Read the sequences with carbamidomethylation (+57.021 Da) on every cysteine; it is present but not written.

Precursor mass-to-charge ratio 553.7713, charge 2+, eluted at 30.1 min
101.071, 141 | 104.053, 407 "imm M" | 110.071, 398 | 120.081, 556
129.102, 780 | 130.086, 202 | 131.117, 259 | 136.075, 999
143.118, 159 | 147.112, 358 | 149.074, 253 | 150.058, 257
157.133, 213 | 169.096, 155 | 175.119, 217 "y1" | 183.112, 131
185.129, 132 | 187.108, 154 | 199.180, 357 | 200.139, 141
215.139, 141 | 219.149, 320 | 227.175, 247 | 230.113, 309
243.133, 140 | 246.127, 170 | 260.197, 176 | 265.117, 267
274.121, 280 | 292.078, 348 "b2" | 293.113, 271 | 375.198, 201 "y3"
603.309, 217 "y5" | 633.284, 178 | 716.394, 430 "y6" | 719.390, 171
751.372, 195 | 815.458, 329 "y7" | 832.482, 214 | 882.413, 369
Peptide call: MCVLLDAER, high
Modifications: only the fixed ones
Monoisotopic mass: 1105.5260 Da
Precursor mass error: +1.8 ppm
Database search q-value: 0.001
Measured neutral mass: 1105.528 Da

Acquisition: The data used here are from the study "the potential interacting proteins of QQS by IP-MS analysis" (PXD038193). Sample from Arabidopsis thaliana. Sample details: material: anthers; time: flower stage 12-15; genotype: QQS overexpression (35S:QQS-Flag); extract: anti-FLAG immunoprecipitation. Digested with trypsin. Precursors were fragmented using HCD; instrument: LTQ.